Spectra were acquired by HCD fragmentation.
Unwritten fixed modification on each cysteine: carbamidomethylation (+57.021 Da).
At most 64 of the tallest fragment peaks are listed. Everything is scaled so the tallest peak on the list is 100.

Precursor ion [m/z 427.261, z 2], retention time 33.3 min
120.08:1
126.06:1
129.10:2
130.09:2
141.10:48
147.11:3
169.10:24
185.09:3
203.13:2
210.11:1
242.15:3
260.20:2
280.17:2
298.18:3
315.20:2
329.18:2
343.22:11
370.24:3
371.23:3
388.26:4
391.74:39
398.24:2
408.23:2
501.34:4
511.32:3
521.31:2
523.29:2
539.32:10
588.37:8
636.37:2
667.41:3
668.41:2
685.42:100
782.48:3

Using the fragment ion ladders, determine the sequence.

Precursor m/z 427.261 at 2+ works out to 852.507 Da neutral mass.

y series from the C-terminal end, starting value H2O + H+ (19.018):
y1 147.11: +128.09 = K
y2 260.20: +113.09 = L/I
y3 388.26: +128.06 = Q
y4 501.34: +113.08 = L/I
y5 588.37: +87.03 = S
y6 685.42: +97.05 = P
y7 782.48: +97.06 = P
MH+ exceeds the last y ion by 71.03, corresponding to A

The peptide assignment is APPSIQIK, for which the calculated mass is 852.507 Da. The steps do not tell L from I, so the letters chosen there are not shown by the ladders.

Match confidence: 99%
Fragment assignments: y1 (147.11) | y2 (260.20) | y3 (388.26) | y4 (501.34) | y5 (588.37) | y6 (685.42) | y6++ (343.22) | y7 (782.48) | y7++ (391.74) | b2 (169.10) | y1-H2O (129.10) | y1-NH3 (130.09) | y3-H2O (370.24) | y3-NH3 (371.23) | y6-H2O (667.41) | a2 (141.10) | PS internal (185.09) | IQ internal (242.15) | PSI-H2O internal (280.17) | PSI internal (298.18) | SIQ internal (329.18) | PPSIQ internal (523.29) | PSIQI internal (539.32) | PPSIQI internal (636.37)